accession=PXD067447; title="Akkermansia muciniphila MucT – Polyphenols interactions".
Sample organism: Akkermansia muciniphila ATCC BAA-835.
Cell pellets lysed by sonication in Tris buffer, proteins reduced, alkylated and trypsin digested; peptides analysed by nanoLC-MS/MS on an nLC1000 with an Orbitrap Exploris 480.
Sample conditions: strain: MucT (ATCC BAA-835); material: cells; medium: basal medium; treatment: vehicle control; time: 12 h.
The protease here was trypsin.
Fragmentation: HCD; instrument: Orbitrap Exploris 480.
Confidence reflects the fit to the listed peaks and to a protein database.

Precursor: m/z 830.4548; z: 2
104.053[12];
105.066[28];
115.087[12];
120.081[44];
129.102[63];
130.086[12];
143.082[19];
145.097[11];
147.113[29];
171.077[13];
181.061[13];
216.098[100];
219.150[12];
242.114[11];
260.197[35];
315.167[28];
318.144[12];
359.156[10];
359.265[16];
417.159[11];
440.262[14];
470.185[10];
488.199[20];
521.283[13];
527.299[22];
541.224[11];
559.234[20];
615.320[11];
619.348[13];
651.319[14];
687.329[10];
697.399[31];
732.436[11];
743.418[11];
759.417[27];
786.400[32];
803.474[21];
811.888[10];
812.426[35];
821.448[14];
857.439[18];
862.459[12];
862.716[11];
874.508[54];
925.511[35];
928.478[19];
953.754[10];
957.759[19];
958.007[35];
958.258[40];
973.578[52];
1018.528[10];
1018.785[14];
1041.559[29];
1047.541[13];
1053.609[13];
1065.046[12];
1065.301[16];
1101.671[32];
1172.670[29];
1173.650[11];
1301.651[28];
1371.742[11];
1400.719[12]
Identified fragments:
mz,ion
104.053,imm M
115.087,a2
129.102,y1-H2O
130.086,y1-NH3
143.082,b2
147.113,y1
260.197,y2
359.156,b4
359.265,y3
417.159,int ATDE
470.185,b5-H2O
488.199,b5
521.283,b11++
541.224,b6-H2O
559.234,b6
619.348,y5
651.319,b13++
687.329,b7
732.436,y6
759.417,y14++
786.400,b8
803.474,y7
821.448,precursor-H2O++
857.439,b9
874.508,y8
928.478,b10
973.578,y9
1041.559,b11
1101.671,y10
1301.651,b13
1400.719,b14
Leading candidate: AATDEAKVAALMEVLK
Confidence in the match: 99%
Monoisotopic mass: 1658.8913 Da | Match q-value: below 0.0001 | Taxon: Akkermansia muciniphila | Measured neutral mass: 1658.895 Da | Order taken from the database: T3-D4, M12-E13